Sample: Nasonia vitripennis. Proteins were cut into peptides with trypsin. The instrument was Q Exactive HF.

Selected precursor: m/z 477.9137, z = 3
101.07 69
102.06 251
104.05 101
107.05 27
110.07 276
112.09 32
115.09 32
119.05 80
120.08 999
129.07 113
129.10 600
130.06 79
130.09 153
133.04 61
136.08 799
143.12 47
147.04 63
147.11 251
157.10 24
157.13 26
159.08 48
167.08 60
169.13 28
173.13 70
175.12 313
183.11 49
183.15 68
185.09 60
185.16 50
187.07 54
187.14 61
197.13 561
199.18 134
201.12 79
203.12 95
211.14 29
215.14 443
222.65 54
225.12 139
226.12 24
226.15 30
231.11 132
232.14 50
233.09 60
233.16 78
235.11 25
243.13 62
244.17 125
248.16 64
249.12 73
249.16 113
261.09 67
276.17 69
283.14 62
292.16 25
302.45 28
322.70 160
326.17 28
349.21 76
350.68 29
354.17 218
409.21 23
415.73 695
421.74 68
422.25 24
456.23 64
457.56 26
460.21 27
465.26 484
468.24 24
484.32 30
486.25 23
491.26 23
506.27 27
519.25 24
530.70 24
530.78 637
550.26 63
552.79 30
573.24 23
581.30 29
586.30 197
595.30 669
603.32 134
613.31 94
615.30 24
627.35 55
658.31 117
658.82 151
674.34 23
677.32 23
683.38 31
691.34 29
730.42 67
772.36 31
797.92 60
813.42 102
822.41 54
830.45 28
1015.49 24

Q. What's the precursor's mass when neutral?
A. Evaluating 3 × (m/z − 1.00728) gives 1430.719 Da.

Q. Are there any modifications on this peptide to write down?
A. None to report.

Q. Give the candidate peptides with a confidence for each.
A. EIEMVGEAELRR (firm, 99%)

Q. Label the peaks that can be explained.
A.
175.12  y1
222.65  y3++
322.70  y5++
830.45  y7
415.73  y7++
465.26  y8++
530.78  y9++
595.30  y10++
243.13  b2
627.35  y5-NH3
813.42  y7-NH3
586.30  y10-H2O++
225.12  b2-H2O
354.17  b3-H2O
102.06  a1
215.14  a2
104.05  imm. M
112.09  imm. R-NH3